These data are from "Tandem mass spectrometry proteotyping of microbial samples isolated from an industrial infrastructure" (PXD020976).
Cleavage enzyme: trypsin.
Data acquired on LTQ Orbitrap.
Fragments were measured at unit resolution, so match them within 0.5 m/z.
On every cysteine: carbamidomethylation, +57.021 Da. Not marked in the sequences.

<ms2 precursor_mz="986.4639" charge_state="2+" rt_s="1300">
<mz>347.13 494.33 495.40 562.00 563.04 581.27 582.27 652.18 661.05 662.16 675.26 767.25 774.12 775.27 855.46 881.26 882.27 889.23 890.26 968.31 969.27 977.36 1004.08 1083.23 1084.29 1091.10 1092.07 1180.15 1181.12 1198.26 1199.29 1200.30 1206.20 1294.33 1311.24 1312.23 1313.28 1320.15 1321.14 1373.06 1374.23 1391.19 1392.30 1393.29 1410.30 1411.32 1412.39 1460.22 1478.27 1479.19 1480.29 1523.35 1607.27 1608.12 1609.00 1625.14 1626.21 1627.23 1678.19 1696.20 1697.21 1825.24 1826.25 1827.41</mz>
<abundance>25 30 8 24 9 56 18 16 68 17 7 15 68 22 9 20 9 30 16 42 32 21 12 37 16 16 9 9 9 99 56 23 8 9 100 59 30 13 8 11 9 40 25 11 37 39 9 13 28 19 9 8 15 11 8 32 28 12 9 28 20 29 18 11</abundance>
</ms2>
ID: VYDALVLDDSNDASFAEK
Reliability: 99%
Not ruled out: none close
Calculated mass: 1970.9109 Da; Precursor mass error: +1.2 ppm; Backbone bonds with an ion: 13 of 17; Protein match: ATP synthase subunit beta (atpD, A0AAW4QE12); Position in protein: 28-45; Neutral mass: 1970.913 Da; Residues whose order the peaks leave open: V1-Y2, D3-A4, A16-K18
Fragment assignments: 347.13 is y3 +AEK, 581.27 is y5 +SF, 652.18 is y6 +A, 767.25 is y7 +D, 881.26 is y8 +N, 968.31 is y9 +S, 1083.23 is y10 +D, 1198.26 is y11 +D, 1311.24 is y12 +L, 1410.30 is y13 +V, 1523.35 is y14 +L, 855.46 is y16^2 +DA, 562.00 is b5, 661.05 is b6 +V, 774.12 is b7 +L, 889.23 is b8 +D, 1004.08 is b9 +D, 1091.10 is b10 +S, 1320.15 is b12 +ND, 1391.19 is b13 +A, 1478.27 is b14 +S, 1294.33 is y12-NH3, 977.36 is parent-H2O^2, 563.04 is b5 isotope, 582.27 is y5 isotope, 662.16 is b6 isotope, 775.27 is b7 isotope, 882.27 is y8 isotope, 890.26 is b8 isotope, 969.27 is y9 isotope, 1084.29 is y10 isotope, 1092.07 is b10 isotope, 1199.29 is y11 isotope, 1312.23 is y12 isotope, 1321.14 is b12 isotope, 1392.30 is b13 isotope, 1411.32 is y13 isotope, 1479.19 is b14 isotope